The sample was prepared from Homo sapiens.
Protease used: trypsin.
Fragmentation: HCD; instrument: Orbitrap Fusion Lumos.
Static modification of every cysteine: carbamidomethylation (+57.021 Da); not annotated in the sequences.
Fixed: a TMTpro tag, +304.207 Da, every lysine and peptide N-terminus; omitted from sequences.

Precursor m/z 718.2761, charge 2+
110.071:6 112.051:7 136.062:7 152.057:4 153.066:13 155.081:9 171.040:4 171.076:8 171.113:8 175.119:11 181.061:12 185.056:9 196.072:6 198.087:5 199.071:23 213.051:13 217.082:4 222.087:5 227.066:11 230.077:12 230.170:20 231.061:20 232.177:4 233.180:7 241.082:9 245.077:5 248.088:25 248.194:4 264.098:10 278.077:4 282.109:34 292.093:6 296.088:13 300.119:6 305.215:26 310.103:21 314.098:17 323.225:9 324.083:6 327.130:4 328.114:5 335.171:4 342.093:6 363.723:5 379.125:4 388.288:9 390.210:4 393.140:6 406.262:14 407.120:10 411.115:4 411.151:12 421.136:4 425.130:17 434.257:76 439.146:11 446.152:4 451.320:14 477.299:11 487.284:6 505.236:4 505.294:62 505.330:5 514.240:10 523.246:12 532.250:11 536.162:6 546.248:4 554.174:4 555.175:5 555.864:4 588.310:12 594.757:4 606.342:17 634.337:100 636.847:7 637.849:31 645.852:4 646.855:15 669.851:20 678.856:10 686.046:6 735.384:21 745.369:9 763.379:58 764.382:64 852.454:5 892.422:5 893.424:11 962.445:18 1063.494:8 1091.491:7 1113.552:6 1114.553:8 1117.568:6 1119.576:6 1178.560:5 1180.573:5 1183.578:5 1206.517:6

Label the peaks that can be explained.
y2 +DN = 248.088 | b1 +E = 434.257 | b2 +A = 505.294 | b3 +E = 634.337 | b4 +E = 763.379 | b5 +E = 892.422 | y2-H2O = 230.077 | y2-NH3 = 231.061 | y4-H3PO4 = 446.152 | b2-H2O = 487.284 | b4-H2O = 745.369 | a1 = 406.262 | a2 = 477.299 | a3 = 606.342 | a4 = 735.384 | intact tag = 305.215

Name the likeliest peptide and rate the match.
1. EAEEES(+79.97)EDN 99%

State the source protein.
Eukaryotic translation initiation factor 4 gamma 3 (EIF4G3, O43432), residues 1577 to 1585.